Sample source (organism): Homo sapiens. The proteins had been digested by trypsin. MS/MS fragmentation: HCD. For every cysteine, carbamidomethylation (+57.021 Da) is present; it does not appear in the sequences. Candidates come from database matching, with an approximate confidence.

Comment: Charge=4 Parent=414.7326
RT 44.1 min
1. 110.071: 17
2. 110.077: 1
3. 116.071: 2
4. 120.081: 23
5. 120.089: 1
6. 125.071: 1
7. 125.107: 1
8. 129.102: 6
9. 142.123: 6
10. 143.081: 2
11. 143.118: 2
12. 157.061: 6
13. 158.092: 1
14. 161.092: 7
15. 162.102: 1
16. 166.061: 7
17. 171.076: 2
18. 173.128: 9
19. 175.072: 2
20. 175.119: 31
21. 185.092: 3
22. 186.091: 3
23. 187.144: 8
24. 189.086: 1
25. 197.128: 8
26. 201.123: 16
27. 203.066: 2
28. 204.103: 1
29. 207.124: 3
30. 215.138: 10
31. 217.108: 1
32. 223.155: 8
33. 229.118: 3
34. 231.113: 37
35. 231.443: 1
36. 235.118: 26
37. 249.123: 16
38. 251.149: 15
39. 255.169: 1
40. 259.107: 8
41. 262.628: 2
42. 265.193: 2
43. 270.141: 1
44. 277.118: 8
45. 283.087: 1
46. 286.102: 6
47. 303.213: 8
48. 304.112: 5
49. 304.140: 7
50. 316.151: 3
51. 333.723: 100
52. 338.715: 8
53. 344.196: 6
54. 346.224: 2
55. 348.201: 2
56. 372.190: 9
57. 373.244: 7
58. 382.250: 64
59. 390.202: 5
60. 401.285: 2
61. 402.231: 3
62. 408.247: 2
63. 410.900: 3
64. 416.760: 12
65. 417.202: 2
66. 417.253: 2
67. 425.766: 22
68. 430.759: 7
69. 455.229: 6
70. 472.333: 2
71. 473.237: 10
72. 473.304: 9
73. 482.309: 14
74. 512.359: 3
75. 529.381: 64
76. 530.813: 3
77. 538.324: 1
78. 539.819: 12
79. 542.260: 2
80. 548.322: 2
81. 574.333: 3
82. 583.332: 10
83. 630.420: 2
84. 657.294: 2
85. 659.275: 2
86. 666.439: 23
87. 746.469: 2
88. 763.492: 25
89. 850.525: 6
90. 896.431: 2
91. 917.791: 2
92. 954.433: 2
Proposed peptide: EFLTSDLSPHLLKR, confident, 99%
PTMs: none; Formula: C75H122N20O22; Calculated mass: 1654.9043 Da; Error: -1.8 ppm; Explained intensity: 81%; Backbone bonds with an ion: 11 of 13; Protein match: Fibronectin type III domain-containing protein 11 (FNDC11, Q9BVV2); Organism: Homo sapiens; Stretches of unproven order: E1-F2
Explained peaks:
- 110.071: H immonium
- 120.081: F immonium
- 158.092: y1-NH3
- 161.092: int TS-CO
- 171.076: int TS-H2O
- 173.128: int LS-CO
- 175.072: int SD-CO
- 175.119: y1
- 185.092: int SP
- 187.144: int LT-CO
- 189.086: int TS
- 197.128: int LT-H2O
- 201.123: int LS
- 203.066: int SD
- 207.124: int PH-CO
- 215.138: int LT
- 223.155: int HL-CO
- 229.118: int DL
- 235.118: int PH
- 249.123: a2
- 251.149: int HL
- 255.169: y6+++
- 259.107: b2-H2O
- 265.193: y4++
- 277.118: b2
- 286.102: int TSD-H2O
- 303.213: y2
- 304.112: int TSD
- 316.151: int SDL
- 333.723: y5++
- 348.201: int PHL
- 372.190: b3-H2O
- 382.250: y6++
- 390.202: b3
- 416.760: y7-H2O++
- 417.253: y7-NH3++
- 425.766: y7++
- 473.237: b4-H2O
- 473.304: y8-H2O++
- 482.309: y8++
- 512.359: y4-NH3
- 529.381: y4
- 530.813: y9-H2O++
- 539.819: y9++
- 574.333: y10-H2O++
- 583.332: y10++
- 666.439: y5
- 746.469: y6-NH3
- 763.492: y6
- 850.525: y7